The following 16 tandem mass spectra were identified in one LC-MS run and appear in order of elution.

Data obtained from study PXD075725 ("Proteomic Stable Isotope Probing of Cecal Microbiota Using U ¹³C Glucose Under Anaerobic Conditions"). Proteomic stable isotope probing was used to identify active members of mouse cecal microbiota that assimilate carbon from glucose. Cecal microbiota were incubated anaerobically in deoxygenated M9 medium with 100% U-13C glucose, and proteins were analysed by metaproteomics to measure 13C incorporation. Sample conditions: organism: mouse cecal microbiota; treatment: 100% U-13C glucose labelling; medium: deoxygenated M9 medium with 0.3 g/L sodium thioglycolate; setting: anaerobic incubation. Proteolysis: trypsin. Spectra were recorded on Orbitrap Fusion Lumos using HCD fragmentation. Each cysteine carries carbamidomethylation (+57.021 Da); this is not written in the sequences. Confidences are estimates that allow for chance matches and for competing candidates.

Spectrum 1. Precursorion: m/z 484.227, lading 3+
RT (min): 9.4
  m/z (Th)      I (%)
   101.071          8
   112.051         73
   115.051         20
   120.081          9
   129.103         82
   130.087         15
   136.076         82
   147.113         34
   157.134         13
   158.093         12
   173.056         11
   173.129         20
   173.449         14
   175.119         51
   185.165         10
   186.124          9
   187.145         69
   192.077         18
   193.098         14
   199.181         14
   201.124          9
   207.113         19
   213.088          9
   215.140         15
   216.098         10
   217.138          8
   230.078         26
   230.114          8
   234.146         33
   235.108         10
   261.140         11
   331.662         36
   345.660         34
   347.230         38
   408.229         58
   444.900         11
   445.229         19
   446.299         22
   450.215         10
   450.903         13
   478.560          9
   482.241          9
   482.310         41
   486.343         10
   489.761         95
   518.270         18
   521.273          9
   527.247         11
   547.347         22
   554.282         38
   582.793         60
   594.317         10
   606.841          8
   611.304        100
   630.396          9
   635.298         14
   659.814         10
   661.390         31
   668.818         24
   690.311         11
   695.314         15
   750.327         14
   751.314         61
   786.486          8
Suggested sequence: GGDGGEYGATTGRPR (confidence 99%)
Modified residues: none; Theoretical neutral mass: 1449.6597 Da
Fragment ions: 115.051 b(2), 136.076 immonium Y, 158.093 y(1)-NH3, 175.119 y(1), 230.078 b(3), 230.114 int. GAT, 408.229 y(8)++, 489.761 y(9)++, 554.282 y(10)++, 582.793 y(11)++, 611.304 y(12)++, 659.814 y(13)-H2O++, 668.818 y(13)++

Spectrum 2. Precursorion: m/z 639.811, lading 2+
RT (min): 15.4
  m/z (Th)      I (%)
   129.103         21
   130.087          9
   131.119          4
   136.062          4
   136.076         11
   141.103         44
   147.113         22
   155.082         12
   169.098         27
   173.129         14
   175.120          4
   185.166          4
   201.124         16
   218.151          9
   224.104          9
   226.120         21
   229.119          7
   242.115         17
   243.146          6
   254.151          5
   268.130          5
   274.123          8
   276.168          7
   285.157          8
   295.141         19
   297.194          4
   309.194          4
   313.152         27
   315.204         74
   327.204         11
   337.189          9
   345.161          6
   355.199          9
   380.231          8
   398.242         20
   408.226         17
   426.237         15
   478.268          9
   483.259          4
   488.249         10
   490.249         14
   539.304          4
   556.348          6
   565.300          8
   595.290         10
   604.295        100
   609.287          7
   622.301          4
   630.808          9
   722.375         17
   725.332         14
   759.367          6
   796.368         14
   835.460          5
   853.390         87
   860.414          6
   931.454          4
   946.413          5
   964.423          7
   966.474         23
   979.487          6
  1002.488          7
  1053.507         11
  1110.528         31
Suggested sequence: APGSIGACSYPAK (confidence 99%)
Modified residues: only the fixed ones; Theoretical neutral mass: 1277.6074 Da
Fragment ions: 129.103 y(1)-H2O, 130.087 y(1)-NH3, 136.076 immonium Y, 141.103 a(2), 147.113 y(1), 155.082 int. PG, 169.098 b(2), 201.124 y(2)-NH3, 218.151 y(2), 224.104 int. PGS-H2O, 226.120 b(3), 242.115 int. PGS, 285.157 a(4), 295.141 b(4)-H2O, 297.194 y(3)-H2O, 313.152 b(4), 315.204 y(3), 355.199 int. PGSI, 398.242 a(5), 408.226 b(5)-H2O, 426.237 b(5), 478.268 y(4), 483.259 b(6), 565.300 y(5), 595.290 y(12)-H2O++, 604.295 y(12)++, 630.808 p-H2O++, 725.332 y(6), 796.368 y(7), 853.390 y(8), 946.413 b(10)-H2O, 964.423 b(10), 966.474 y(9), 1053.507 y(10), 1110.528 y(11)

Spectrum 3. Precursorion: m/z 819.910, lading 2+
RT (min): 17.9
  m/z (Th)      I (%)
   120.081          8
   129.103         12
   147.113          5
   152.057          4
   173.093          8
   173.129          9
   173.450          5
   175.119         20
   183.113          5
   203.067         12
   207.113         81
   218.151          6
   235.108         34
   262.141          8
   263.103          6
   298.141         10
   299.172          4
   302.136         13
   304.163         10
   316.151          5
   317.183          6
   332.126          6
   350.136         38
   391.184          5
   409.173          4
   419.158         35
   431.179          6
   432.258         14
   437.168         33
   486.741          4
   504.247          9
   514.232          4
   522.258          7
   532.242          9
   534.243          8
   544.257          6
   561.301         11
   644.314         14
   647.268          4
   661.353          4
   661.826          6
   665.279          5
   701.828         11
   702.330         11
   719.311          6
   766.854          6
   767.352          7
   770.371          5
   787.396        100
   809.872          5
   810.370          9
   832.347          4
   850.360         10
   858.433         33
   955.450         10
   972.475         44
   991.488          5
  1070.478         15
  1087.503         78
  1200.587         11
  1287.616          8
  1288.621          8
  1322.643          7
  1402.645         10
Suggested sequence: KSTPYAAQMAAETAAK (confidence 85%) or none of these (confidence 15%)
Modified residues: none; Theoretical neutral mass: 1637.8083 Da
Fragment ions: 129.103 y(1)-H2O, 147.113 y(1), 218.151 y(2), 299.172 b(3)-H2O, 317.183 b(3), 661.353 y(7), 661.826 y(13)++, 702.330 b(14)-H2O++, 991.488 y(10), 1322.643 y(13)

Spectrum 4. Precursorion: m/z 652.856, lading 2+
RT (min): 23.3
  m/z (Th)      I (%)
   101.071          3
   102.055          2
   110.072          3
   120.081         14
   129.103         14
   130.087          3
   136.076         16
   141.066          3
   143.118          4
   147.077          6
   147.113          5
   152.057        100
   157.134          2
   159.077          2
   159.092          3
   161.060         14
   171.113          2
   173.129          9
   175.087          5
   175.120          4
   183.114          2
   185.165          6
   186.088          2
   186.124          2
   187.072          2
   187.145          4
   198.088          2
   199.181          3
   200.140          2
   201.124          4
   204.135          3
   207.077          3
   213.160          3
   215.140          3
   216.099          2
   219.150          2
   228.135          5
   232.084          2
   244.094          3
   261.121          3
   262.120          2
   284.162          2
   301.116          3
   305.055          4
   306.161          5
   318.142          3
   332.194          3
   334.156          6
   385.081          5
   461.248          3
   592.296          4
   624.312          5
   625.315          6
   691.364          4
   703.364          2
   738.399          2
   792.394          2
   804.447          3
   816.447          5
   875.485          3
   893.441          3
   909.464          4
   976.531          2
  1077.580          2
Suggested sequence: INTTAIVGSEATK (confidence 90%)
Modified residues: none; Theoretical neutral mass: 1303.6983 Da
Fragment ions: 102.055 immonium E, 129.103 y(1)-H2O, 130.087 y(1)-NH3, 147.113 y(1), 200.140 a(2), 228.135 b(2), 592.296 y(6), 691.364 y(7), 804.447 y(8), 875.485 y(9), 976.531 y(10), 1077.580 y(11)

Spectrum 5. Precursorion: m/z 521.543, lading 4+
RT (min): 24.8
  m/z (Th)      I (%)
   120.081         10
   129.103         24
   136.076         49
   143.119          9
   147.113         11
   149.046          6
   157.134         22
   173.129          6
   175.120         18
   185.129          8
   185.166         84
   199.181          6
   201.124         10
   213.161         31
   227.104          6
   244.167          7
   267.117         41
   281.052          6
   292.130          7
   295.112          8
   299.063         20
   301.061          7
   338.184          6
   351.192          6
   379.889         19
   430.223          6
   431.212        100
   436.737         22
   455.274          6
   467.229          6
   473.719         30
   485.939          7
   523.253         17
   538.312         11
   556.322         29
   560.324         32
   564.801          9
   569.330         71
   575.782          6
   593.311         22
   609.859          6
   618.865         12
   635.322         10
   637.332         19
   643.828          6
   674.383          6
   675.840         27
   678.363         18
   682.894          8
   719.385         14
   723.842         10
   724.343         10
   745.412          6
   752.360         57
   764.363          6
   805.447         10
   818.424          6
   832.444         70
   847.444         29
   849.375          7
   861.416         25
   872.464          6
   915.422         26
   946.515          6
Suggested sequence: RIGGATYQVPIEVRPDRR (confidence 90%)
Modified residues: none; Theoretical neutral mass: 2082.1447 Da
Fragment ions: 136.076 immonium Y, 175.120 y(1), 351.192 b(7)-H2O++, 379.889 y(9)+++, 455.274 b(5), 538.312 b(6)-H2O, 556.322 b(6), 560.324 y(9)-H2O++, 569.330 y(9)++, 609.859 y(10)-H2O++, 618.865 y(10)++, 674.383 y(11)-NH3++, 682.894 y(11)++, 719.385 b(7), 847.444 b(8), 946.515 b(9)

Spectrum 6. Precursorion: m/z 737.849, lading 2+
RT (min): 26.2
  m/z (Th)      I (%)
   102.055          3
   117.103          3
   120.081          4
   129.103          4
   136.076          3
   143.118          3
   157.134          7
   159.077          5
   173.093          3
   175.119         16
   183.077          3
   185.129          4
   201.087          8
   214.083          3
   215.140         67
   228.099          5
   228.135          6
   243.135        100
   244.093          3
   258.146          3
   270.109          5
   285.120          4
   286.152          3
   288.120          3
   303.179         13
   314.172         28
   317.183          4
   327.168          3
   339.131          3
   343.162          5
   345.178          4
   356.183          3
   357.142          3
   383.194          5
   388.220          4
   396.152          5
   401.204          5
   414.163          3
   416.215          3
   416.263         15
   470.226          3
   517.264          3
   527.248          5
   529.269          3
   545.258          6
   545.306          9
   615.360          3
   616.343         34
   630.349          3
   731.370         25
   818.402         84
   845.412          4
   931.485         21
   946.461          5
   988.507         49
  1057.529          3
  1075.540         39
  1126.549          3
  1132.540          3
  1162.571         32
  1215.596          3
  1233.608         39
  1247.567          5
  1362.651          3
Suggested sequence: VQDWTDDQAAAVR (confidence 90%)
Modified residues: none; Theoretical neutral mass: 1473.6848 Da
Fragment ions: 175.119 y(1), 228.135 b(2), 343.162 b(3), 416.263 y(4), 615.360 y(6), 845.412 y(8), 946.461 y(9), 1132.540 y(10), 1247.567 y(11)

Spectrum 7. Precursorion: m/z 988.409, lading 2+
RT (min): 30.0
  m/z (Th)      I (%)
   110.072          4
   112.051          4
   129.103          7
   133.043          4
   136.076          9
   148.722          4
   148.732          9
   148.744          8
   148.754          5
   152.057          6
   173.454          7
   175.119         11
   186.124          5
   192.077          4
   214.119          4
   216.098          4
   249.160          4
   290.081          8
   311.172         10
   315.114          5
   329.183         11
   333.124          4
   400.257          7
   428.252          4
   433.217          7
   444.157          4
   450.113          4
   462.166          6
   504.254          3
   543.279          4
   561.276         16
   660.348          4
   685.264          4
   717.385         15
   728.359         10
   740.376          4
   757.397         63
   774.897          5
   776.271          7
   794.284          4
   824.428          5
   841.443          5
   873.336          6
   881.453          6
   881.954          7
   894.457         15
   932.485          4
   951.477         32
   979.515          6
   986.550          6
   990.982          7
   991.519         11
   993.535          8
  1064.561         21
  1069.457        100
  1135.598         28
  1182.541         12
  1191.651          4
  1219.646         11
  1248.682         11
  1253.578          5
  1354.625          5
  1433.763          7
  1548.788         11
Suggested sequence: ATCECTAIPVCCGSAYR (confidence 99%)
Modified residues: only the fixed ones; Theoretical neutral mass: 1974.8056 Da
Fragment ions: 133.043 immonium C(cam), 136.076 immonium Y, 175.119 y(1), 216.098 int. GSA, 315.114 b(3)-H2O, 333.124 b(3), 444.157 b(4)-H2O, 450.113 int. CEC, 462.166 b(4), 776.271 b(7)-H2O, 794.284 b(7), 873.336 y(7), 1069.457 y(9), 1182.541 y(10), 1253.578 y(11), 1354.625 y(12)

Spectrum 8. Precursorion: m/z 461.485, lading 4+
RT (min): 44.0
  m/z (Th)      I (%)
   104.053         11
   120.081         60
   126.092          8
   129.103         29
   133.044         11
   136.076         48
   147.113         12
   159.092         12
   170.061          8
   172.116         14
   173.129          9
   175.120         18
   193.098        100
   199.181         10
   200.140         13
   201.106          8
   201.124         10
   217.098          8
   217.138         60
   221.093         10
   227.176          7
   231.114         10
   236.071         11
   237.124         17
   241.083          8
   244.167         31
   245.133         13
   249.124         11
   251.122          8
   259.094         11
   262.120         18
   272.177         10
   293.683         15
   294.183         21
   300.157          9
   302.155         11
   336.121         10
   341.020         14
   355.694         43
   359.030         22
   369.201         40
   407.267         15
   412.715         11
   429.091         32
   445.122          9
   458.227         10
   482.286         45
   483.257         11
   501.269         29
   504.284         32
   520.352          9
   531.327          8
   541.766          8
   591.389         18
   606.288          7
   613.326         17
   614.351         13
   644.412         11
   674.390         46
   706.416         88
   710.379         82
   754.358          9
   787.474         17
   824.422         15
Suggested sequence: AKVDSLEEFNPMLGHR (confidence 99%)
Modified residues: none; Theoretical neutral mass: 1841.9094 Da
Fragment ions: 104.053 immonium M, 120.081 immonium F, 175.120 y(1), 200.140 b(2), 302.155 int. MLG, 355.694 y(6)++, 369.201 y(3), 412.715 y(7)++, 482.286 y(4), 483.257 b(5)-H2O, 501.269 b(5), 541.766 y(9)-H2O++, 606.288 y(10)-H2O++, 613.326 y(5), 614.351 b(6), 710.379 y(6), 824.422 y(7)

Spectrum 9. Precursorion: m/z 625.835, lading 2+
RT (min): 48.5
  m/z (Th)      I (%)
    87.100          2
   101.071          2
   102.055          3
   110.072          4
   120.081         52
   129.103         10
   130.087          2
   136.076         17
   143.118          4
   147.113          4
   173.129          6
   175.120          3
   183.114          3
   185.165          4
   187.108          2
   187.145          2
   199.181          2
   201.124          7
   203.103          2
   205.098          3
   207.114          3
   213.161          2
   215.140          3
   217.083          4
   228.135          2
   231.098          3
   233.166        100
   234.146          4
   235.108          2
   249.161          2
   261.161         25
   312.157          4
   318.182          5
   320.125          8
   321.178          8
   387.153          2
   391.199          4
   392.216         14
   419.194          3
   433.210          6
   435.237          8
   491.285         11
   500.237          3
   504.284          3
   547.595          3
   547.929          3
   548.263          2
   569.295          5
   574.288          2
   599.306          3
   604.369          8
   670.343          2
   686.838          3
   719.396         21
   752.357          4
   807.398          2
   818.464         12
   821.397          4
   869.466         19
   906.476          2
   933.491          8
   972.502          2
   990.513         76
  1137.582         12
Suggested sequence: LFGDVDIVASSK (confidence 99%)
Modified residues: none; Theoretical neutral mass: 1249.6554 Da
Fragment ions: 120.081 immonium F, 129.103 y(1)-H2O, 130.087 y(1)-NH3, 147.113 y(1), 185.165 int. IV-CO, 205.098 int. FG, 213.161 int. IV, 233.166 a(2), 234.146 y(2), 261.161 b(2), 318.182 b(3), 320.125 int. FGD, 321.178 y(3), 387.153 int. GDVD, 392.216 y(4), 419.194 int. FGDV, 433.210 b(4), 491.285 y(5), 569.295 y(11)++, 604.369 y(6), 719.396 y(7), 818.464 y(8), 933.491 y(9), 972.502 y(10)-H2O, 990.513 y(10), 1137.582 y(11)

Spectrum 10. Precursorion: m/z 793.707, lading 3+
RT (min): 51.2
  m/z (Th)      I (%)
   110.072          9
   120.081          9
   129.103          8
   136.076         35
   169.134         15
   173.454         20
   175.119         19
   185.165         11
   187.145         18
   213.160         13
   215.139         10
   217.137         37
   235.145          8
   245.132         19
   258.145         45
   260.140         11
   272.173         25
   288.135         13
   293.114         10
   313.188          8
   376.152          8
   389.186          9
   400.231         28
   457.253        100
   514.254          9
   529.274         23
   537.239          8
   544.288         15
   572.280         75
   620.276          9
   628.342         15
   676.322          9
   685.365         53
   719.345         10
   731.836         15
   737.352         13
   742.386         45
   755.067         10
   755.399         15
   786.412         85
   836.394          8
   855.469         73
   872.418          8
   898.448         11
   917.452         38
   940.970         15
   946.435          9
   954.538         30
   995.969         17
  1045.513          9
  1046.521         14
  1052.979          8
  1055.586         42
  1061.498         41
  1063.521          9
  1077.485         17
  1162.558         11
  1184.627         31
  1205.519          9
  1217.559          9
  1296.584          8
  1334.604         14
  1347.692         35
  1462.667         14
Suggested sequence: SGIMTTVHAYTGDQMTLDGPQR (confidence 99%)
Modified residues: none; Theoretical neutral mass: 2378.0995 Da
Fragment ions: 110.072 immonium H, 136.076 immonium Y, 175.119 y(1), 187.145 int. TL-CO, 215.139 int. TL, 217.137 int. IM-CO, 245.132 int. IM, 258.145 b(3), 389.186 b(4), 400.231 y(3), 457.253 y(4), 514.254 y(9)-H2O++, 572.280 y(5), 685.365 y(6), 731.836 b(14)++, 786.412 y(7), 898.448 b(9), 917.452 y(8), 995.969 y(18)++, 1045.513 y(9), 1052.979 y(19)-NH3++, 1162.558 b(11), 1217.559 y(11), 1334.604 b(13), 1462.667 b(14)

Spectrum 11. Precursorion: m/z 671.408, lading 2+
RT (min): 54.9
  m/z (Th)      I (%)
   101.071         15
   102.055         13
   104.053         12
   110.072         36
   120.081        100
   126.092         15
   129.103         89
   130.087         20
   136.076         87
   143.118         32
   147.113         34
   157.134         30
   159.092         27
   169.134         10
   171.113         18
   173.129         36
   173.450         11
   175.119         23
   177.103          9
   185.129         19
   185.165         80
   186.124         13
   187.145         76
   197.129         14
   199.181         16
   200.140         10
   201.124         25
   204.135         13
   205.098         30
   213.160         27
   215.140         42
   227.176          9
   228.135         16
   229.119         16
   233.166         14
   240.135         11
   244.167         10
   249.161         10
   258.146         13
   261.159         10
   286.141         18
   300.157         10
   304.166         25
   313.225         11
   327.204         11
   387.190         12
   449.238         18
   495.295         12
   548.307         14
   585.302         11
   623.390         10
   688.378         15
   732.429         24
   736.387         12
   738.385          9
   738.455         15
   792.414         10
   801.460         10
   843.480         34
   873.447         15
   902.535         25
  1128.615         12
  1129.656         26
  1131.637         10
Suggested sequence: VLGGLGVAIISTNK (confidence 90%)
Modified residues: none; Theoretical neutral mass: 1340.8028 Da
Fragment ions: 129.103 y(1)-H2O, 130.087 y(1)-NH3, 147.113 y(1), 185.165 a(2), 213.160 b(2), 261.159 y(2), 327.204 b(4), 449.238 y(4), 902.535 y(9), 1129.656 y(12)

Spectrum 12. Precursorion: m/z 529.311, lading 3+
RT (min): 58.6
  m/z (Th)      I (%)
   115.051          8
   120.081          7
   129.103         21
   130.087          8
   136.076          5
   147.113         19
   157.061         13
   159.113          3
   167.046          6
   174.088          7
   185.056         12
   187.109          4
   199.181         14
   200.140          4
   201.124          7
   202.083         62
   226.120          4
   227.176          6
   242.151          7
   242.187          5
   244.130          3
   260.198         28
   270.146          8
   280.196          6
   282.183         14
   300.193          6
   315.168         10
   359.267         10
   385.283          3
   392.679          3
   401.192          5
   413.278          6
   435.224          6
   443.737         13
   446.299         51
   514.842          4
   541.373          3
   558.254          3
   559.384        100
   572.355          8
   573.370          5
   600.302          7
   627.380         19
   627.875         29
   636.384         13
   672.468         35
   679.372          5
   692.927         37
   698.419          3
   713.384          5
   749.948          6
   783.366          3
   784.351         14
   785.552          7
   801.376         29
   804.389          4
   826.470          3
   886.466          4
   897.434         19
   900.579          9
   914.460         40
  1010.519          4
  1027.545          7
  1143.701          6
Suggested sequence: SNIQDKDLILSVLK (confidence 99%)
Modified residues: none; Theoretical neutral mass: 1584.9087 Da
Fragment ions: 129.103 y(1)-H2O, 130.087 y(1)-NH3, 147.113 y(1), 159.113 int. SV-CO, 174.088 a(2), 185.056 b(2)-NH3, 187.109 int. SV, 199.181 int. LI-CO, 201.124 int. LS, 202.083 b(2), 227.176 int. LI, 242.151 int. IQ, 242.187 y(2)-H2O, 244.130 int. DK, 260.198 y(2), 280.196 y(5)++, 282.183 int. LSV-H2O, 300.193 int. LSV, 315.168 b(3), 359.267 y(3), 392.679 b(7)-NH3++, 401.192 b(7)++, 413.278 int. ILSV, 446.299 y(4), 514.842 y(9)++, 541.373 y(5)-H2O, 558.254 b(5), 559.384 y(5), 572.355 y(10)++, 627.380 y(11)-H2O++, 627.875 y(11)-NH3++, 636.384 y(11)++, 672.468 y(6), 692.927 y(12)++, 749.948 y(13)++, 783.366 b(7)-H2O, 784.351 b(7)-NH3, 785.552 y(7), 801.376 b(7), 886.466 a(8), 897.434 b(8)-NH3, 900.579 y(8), 914.460 b(8), 1010.519 b(9)-NH3, 1027.545 b(9), 1143.701 y(10)

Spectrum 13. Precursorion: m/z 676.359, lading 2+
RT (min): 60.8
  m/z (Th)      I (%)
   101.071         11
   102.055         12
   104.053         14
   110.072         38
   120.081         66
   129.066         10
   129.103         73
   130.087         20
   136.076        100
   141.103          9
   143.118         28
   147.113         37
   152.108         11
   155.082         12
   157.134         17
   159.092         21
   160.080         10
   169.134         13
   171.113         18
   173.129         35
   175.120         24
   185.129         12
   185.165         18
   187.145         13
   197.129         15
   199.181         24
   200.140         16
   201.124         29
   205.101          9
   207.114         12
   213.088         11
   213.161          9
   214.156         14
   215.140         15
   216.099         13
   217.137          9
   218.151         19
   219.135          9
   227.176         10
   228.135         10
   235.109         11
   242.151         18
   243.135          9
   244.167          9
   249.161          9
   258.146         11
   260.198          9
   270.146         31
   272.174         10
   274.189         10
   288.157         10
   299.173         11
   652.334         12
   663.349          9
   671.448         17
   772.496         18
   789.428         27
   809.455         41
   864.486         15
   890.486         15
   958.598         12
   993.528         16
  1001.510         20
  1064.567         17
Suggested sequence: SSLAETFNLIEK (confidence 90%)
Modified residues: none; Theoretical neutral mass: 1350.7031 Da
Fragment ions: 102.055 immonium E, 120.081 immonium F, 129.103 y(1)-H2O, 130.087 y(1)-NH3, 147.113 y(1), 258.146 y(2)-H2O, 270.146 b(3)-H2O, 288.157 b(3), 864.486 y(7), 993.528 y(8), 1064.567 y(9)

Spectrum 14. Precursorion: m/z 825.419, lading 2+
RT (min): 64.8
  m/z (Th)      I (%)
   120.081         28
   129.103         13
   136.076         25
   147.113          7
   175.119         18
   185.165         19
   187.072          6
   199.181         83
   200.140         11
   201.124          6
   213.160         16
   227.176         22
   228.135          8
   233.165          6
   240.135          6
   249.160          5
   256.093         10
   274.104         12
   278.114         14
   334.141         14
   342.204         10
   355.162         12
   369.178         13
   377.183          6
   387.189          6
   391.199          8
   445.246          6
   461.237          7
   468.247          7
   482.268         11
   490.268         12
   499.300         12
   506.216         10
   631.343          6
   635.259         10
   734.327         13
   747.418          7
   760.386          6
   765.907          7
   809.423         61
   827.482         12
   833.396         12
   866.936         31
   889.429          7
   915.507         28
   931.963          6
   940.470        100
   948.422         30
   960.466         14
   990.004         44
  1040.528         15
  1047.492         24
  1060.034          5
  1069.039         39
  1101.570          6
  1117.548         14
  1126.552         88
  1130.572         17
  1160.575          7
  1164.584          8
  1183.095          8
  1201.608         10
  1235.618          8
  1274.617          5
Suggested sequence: IVYNLVDVVEGNCR (confidence 99%)
Modified residues: only the fixed ones; Theoretical neutral mass: 1648.8243 Da
Fragment ions: 136.076 immonium Y, 175.119 y(1), 185.165 a(2), 213.160 b(2), 490.268 b(4), 506.216 y(4), 635.259 y(5), 734.327 y(6), 833.396 y(7), 948.422 y(8), 1047.492 y(9), 1160.575 y(10), 1274.617 y(11)

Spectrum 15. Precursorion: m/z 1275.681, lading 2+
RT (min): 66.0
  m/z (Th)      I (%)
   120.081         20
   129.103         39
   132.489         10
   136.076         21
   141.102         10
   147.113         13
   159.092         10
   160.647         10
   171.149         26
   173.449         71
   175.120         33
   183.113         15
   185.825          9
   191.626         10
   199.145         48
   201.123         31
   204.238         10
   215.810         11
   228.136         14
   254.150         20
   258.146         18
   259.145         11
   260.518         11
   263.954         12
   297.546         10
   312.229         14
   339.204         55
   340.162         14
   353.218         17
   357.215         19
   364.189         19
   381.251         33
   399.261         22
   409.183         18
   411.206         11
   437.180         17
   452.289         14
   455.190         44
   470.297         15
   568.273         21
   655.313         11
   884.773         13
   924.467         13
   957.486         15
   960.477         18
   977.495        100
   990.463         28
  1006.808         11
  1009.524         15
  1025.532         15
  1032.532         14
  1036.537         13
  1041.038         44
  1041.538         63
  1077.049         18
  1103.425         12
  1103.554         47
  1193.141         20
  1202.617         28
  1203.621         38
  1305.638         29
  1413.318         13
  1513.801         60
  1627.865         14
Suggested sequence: VVISAPAGNDLPTIVFNTNHETLK (confidence 90%)
Modified residues: none; Theoretical neutral mass: 2549.3490 Da
Fragment ions: 120.081 immonium F, 129.103 y(1)-H2O, 147.113 y(1), 171.149 a(2), 199.145 b(2), 312.229 b(3), 340.162 int. PAGN, 381.251 b(4)-H2O, 399.261 b(4), 452.289 b(5)-H2O, 455.190 int. PAGND, 470.297 b(5), 568.273 int. PAGNDL, 1032.532 y(19)-NH3++, 1041.038 y(19)++, 1041.538 y(19)++ iso1, 1103.554 y(9), 1202.617 y(10), 1203.621 y(10) iso1, 1513.801 y(13)

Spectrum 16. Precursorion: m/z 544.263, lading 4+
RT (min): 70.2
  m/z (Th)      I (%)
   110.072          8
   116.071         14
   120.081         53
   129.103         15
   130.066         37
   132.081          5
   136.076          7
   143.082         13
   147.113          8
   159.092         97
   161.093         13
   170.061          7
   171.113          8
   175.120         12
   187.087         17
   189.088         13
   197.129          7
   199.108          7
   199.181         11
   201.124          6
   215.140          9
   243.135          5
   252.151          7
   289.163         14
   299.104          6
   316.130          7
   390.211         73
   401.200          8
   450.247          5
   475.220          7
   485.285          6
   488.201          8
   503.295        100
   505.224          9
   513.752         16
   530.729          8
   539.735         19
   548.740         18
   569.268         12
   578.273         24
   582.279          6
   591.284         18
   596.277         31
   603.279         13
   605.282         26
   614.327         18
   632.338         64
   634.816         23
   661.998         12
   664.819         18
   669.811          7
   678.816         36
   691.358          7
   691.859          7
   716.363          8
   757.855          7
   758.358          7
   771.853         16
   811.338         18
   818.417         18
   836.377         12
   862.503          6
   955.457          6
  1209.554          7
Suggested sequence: KDEDWHPTSIFWELTNR (confidence 99%)
Modified residues: none; Theoretical neutral mass: 2173.0229 Da
Fragment ions: 110.072 immonium H, 120.081 immonium F, 159.092 immonium W, 161.093 int. TS-CO, 171.113 int. PT-CO, 175.120 y(1), 187.087 b(3)++, 189.088 int. TS, 197.129 int. LT-H2O, 199.108 int. PT, 201.124 int. SI, 215.140 int. LT, 243.135 int. EL, 252.151 y(4)++, 289.163 y(2), 316.130 int. WE, 390.211 y(3), 401.200 y(6)-NH3++, 485.285 y(4)-H2O, 488.201 b(4), 503.295 y(4), 505.224 b(8)++, 539.735 b(9)-H2O++, 548.740 b(9)++, 596.277 b(10)-H2O++, 605.282 b(10)++, 614.327 y(5)-H2O, 632.338 y(5), 669.811 b(11)-H2O++, 678.816 b(11)++, 771.853 b(12)++, 811.338 b(6), 818.417 y(6), 836.377 b(13)++, 1209.554 b(10)